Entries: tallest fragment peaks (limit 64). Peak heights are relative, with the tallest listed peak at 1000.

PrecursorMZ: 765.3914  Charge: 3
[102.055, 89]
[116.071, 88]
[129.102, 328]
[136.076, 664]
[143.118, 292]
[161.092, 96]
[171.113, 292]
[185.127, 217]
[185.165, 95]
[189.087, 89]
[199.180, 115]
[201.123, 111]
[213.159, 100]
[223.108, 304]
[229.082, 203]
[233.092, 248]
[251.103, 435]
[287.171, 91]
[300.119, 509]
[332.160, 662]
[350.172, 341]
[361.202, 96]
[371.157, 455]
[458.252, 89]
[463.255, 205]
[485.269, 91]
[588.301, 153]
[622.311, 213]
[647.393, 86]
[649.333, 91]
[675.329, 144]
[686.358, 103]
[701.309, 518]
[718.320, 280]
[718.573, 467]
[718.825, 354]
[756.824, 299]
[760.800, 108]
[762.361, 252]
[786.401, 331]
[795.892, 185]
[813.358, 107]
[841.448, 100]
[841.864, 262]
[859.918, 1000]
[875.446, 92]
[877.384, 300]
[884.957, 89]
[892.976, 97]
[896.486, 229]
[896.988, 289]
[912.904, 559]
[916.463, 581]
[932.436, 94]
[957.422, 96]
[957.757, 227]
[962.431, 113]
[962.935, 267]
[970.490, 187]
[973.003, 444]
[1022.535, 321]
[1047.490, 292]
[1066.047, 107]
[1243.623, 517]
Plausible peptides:
#1 YSVLIM[Oxidation]AEKPVGDLSSPNETK [99%]
Calculated monoisotopic mass: 2293.1512 Da
Share of listed intensity explained: 51%
Cleavages seen: 13 of 20
Source protein: Prostaglandin F2 receptor negative regulator (PTGFRN, Q9P2B2)
Protein positions: 583-603
Species: Homo sapiens
Neutral mass: 2293.152 Da
Stretches of unproven order: A7-E8, P10-V11, G12-D13, P17-K21
Peak labels:
588.301	y5
675.329	y6
762.361	y7
875.446	y8
1047.490	y10
1243.623	y12
622.311	y12^2+
686.358	y13^2+
786.401	y15^2+
859.918	y16^2+
916.463	y17^2+
973.003	y18^2+
1022.535	y19^2+
1066.047	y20^2+
251.103	b2
350.172	b3
463.255	b4
129.102	y1-18
116.071	y2-17^2+
233.092	b2-18
332.160	b3-18
223.108	a2
185.165	int VL-28
201.123	int LS
213.159	int VL
102.055	imm. E
136.076	imm. Y

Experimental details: Organism: Homo sapiens. Digestion of the proteins employed trypsin. The method of fragmentation was HCD.